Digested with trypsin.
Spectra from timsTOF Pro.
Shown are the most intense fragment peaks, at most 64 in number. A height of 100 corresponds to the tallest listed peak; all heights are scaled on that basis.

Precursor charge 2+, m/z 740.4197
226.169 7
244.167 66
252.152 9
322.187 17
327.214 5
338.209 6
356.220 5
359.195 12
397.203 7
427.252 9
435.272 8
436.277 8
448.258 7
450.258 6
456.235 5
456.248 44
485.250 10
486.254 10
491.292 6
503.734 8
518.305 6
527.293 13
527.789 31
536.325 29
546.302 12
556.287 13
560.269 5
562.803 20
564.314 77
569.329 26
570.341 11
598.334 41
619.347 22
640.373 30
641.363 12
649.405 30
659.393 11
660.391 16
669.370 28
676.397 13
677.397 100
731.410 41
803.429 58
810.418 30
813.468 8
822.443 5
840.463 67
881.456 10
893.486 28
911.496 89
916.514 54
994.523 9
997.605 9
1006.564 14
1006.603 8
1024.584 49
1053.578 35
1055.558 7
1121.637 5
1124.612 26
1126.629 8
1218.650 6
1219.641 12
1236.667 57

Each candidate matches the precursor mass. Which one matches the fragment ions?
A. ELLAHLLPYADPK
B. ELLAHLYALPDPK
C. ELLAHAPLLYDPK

Select B (ELLAHLYALPDPK). Per candidate, the matched b and y ions number 15 for A, 21 for B and 13 for C.

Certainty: confident, 99%
Labelled peaks: y2 244.17; int LAH 322.19; b3-H2O 338.21; b3 356.22; y3 359.20; b4 427.25; int LLAH 435.27; y4 456.25; int AHLY 485.25; y9++ 527.29; b5-H2O 546.30; y10++ 562.80; b5 564.31; y5 569.33; y11++ 619.35; y6 640.37; a6 649.41; b6-H2O 659.39; b6 677.40; p-H2O++ 731.41; y7 803.43; b7-H2O 822.44; b7 840.46; b8-H2O 893.49; b8 911.50; y8 916.51; b9-H2O 1006.56; b9 1024.58; y9 1053.58; b10 1121.64; y10 1124.61; b11-H2O 1218.65; b11 1236.67